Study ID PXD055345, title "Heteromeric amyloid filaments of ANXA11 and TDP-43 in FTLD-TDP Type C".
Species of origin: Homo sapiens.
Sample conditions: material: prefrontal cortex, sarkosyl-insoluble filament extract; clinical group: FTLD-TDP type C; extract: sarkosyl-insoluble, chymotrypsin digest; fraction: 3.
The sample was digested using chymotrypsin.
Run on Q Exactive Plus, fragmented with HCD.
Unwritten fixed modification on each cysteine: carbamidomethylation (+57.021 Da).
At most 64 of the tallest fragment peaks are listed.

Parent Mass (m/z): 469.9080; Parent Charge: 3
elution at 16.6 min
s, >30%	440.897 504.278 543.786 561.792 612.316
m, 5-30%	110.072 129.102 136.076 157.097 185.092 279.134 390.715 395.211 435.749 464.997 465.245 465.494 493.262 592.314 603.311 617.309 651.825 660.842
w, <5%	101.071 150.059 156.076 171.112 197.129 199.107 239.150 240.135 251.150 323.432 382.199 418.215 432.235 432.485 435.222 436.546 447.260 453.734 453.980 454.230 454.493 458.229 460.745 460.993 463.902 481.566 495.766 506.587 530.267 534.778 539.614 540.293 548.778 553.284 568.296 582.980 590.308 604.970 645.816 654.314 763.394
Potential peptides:
1) SPTDNLPRGSRAH | 0.99
Calculated monoisotopic mass: 1406.7015 Da; Bond coverage: 7 of 12; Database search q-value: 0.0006; Specificity: one end was not made by the enzyme
Identified fragments: 110.072 immonium H; 156.076 y1; 157.097 a2; 171.112 internal-PT-CO; 185.092 b2; 199.107 internal-PT; 382.199 y7-NH3(2+); 390.715 y7(2+); 440.897 y12(3+); 447.260 y8(2+); 463.902 prec-H2O(3+); 495.766 y9-NH3(2+); 504.278 y9(2+); 553.284 y10-NH3(2+); 561.792 y10(2+); 603.311 y11-H2O(2+); 612.316 y11(2+); 660.842 y12(2+); 763.394 y7-NH3